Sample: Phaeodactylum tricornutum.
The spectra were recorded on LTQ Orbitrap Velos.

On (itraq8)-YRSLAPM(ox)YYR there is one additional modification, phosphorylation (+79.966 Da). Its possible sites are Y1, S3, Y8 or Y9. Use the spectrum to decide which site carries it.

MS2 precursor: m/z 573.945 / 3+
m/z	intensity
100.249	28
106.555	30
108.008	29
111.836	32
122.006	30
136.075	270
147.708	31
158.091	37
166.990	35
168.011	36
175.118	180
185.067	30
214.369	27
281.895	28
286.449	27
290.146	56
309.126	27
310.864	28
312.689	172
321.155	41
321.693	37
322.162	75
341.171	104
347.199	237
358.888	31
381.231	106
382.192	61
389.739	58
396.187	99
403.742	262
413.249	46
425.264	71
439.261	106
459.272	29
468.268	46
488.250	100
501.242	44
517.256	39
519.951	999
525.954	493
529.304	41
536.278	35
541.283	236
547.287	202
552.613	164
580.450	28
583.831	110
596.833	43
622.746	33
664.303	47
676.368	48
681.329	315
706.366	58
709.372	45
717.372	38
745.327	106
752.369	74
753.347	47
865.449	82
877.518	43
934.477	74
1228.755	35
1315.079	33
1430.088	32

Putting the modification on S3 matches b_2²⁺ at 312.689 and b_1 at 468.268; putting it on Y1 does not. The fragment evidence, b_3²⁺ at 396.187, b_5²⁺ at 488.250 and y_5 at 745.327, agrees with S3 but not with Y8. Supporting ion data: b_3²⁺ at 396.187, b_5²⁺ at 488.250 and y_5 at 745.327. Fit: S3, not Y9. Position of the modification: S3. Written out: (itraq8)-YRS(ph)LAPM(ox)YYR.

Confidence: probable
What each peak is:
mz,ion
681.329,y_5-CH4SO
136.075,imm. Y
403.742,b_4-H3PO4²⁺
347.199,b_3-H3PO4²⁺
541.283,precursor-H3PO4³⁺
175.118,y_1
312.689,b_2²⁺
552.613,precursor-CH4SO³⁺
745.327,y_5
439.261,b_5-H3PO4²⁺
488.250,b_5²⁺
396.187,b_3²⁺
865.449,y_7-CH4SO
752.369,y_6-CH4SO
468.268,b_1
501.242,y_3
877.518,b_5-H3PO4
321.155,y_2-NH3
158.091,y_1-NH3